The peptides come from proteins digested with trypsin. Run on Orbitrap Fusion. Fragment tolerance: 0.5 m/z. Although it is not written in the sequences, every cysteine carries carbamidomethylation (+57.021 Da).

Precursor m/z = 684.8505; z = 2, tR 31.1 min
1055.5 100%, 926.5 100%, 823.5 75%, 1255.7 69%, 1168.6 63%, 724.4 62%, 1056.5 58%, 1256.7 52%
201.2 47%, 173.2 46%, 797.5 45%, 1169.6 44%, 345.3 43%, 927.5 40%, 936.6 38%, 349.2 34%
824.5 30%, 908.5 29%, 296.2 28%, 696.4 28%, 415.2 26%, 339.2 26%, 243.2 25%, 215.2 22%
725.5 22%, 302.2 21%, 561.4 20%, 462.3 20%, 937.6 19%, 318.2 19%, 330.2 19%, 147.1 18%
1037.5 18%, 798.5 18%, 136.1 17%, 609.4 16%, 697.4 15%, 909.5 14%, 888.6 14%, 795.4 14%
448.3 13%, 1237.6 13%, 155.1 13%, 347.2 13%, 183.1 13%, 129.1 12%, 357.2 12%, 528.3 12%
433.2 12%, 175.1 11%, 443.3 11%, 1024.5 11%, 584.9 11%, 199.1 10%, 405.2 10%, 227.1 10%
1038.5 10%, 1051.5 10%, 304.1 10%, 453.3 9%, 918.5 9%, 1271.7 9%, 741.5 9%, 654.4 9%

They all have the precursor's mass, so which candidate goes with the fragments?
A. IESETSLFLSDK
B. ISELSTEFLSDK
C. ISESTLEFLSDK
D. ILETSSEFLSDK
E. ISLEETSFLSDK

Answer: E
Ion matches (b and y): 8 for A, 11 for B, 9 for C, 6 for D and 14 for E.

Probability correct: 0.99
Annotation: y1-H2O (129.1) | y1 (147.1) | a2 (173.2) | b2-H2O (183.1) | b2 (201.2) | b3-H2O (296.2) | y3 (349.2) | b4 (443.3) | y4 (462.3) | y9++ (528.3) | y10++ (584.9) | y5 (609.4) | y6 (696.4) | y6 M+1 (697.4) | y7 (797.5) | y7 M+1 (798.5) | y8-H2O (908.5) | y8 (926.5) | y8 M+1 (927.5) | y9-H2O (1037.5) | y9 (1055.5) | y9 M+1 (1056.5) | y10 (1168.6) | y10 M+1 (1169.6) | y11 (1255.7) | y11 M+1 (1256.7)